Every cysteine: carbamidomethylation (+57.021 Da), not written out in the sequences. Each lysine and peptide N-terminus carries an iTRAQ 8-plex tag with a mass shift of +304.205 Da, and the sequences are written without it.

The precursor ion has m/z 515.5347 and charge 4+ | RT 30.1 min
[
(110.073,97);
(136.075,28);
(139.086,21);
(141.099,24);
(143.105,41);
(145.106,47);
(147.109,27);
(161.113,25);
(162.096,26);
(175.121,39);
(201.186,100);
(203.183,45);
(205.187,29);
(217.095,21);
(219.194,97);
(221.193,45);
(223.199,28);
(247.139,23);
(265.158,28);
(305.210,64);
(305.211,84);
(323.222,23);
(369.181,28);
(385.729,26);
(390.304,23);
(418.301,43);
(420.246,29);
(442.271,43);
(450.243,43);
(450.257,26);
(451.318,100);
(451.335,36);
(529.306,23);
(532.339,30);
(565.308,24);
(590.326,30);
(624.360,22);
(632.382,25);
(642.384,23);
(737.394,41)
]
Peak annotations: [(110.073, "imm. H"), (265.158, "b2++"), (305.211, "tag ion"), (385.729, "b4++"), (442.271, "b1"), (450.243, "b5++"), (451.318, "y1"), (529.306, "b2"), (642.384, "b3")]
Call: HSLQEITSM(ox)NFK, very high
Formula: C76[13C]14H147N23[15N]2O27S
Theoretical neutral mass: 2058.1029 Da
Error: +3.3 ppm
Intensity explained: 30%
Bonds covered: 6 of 11
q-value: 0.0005
Protein: phosphatidylinositol-3,4,5-trisphosphate 5-phosphatase (INPP5D, A0ABI8A194)
Location: 466-477
Order taken from the database: I6-F11

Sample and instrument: Origin (species): Felis catus. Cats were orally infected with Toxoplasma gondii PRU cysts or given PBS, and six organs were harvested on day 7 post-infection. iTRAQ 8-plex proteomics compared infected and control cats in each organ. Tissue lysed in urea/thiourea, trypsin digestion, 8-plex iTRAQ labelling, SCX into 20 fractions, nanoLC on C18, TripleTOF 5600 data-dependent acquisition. Digestion of the proteins employed trypsin. The data come from TripleTOF 5600.